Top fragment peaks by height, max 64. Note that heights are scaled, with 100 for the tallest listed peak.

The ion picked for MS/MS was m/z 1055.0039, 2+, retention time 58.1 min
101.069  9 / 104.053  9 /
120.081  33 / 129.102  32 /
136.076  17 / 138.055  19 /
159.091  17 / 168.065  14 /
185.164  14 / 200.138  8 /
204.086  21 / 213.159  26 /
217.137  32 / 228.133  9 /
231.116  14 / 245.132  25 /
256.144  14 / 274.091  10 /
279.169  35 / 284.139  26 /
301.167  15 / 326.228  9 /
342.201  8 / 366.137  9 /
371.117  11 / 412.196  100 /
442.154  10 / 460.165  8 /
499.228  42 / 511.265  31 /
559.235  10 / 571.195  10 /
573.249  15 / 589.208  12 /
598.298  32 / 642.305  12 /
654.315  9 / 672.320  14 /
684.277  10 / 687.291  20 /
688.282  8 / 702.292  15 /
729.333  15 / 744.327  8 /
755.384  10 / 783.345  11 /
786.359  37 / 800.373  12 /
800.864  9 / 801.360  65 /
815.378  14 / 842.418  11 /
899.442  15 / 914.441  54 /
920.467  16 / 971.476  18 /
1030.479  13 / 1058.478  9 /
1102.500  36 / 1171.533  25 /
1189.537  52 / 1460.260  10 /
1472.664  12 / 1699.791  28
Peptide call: IVEGSDAEIGMSPWQVMLF
Match probability: 0.99
Lower-ranked matches: none in contention
Modifications: none; Monoisotopic mass: 2107.9958 Da; Precursor error: -1.2 ppm; Explained intensity: 52%; Bond coverage: 10 of 18; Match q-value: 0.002; Organism: Homo sapiens; Neutral mass: 2107.993 Da
Fragment annotation:
y2 279.169
y7 920.467
b2 213.159
b3 342.201
b7 672.320
b8 801.360
b9 914.441
b11 1102.500
b12 1189.537
b14 1472.664
b16 1699.791
b8-H2O 783.345
b12-H2O 1171.533
a2 185.164
int PWQ 412.196
int SPWQ 499.228
int PWQV 511.265
int PWQVM 642.305
int PWQVML 755.384
immonium Q 101.069
immonium M 104.053
immonium F 120.081
immonium W 159.091

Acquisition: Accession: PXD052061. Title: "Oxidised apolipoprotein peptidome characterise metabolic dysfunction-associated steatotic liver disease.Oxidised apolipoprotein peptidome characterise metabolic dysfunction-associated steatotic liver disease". Sample: Homo sapiens. Conditions of this sample: material: serum. Note that the peptides were measured with no protease digestion. Tandem mass spectra were obtained on Q Exactive.